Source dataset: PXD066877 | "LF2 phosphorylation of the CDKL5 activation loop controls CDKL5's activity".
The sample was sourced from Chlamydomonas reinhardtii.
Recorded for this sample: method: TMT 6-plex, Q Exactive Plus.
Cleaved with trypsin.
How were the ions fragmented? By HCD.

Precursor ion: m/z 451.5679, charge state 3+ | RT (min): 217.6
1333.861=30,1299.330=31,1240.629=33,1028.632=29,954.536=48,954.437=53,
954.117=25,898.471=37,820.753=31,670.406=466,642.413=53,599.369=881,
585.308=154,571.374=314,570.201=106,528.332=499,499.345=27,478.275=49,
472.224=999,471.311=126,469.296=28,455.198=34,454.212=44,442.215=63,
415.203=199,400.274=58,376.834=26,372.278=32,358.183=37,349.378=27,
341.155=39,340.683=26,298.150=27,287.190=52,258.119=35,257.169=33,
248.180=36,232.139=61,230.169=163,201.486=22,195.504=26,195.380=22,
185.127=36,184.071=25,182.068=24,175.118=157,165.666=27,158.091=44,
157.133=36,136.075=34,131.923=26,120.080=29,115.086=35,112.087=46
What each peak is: {"immonium R-NH3": 112.087, "int(LA-CO)": 157.133, "y1-NH3": 158.091, "y1": 175.118, "int(LA)": 185.127, "intact tag": 230.169, "y2": 232.139, "b1": 287.190, "y4-H3PO4": 358.183, "a2": 372.278, "b2": 400.274, "y5-H3PO4": 415.203, "b3": 471.311, "y6-H3PO4": 472.224, "b4": 528.332, "y6": 570.201, "a5": 571.374, "y7-H3PO4": 585.308, "b5": 599.369, "a6": 642.413, "b6": 670.406}
Proposed sequence: (tmt)-GLAGAALGGGS(ph)GR, confident
Calculated mass: 1351.6812 Da
Precursor error: +0.5 ppm
Bond coverage: 9 of 12
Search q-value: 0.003
Stretches of unproven order: G8-S11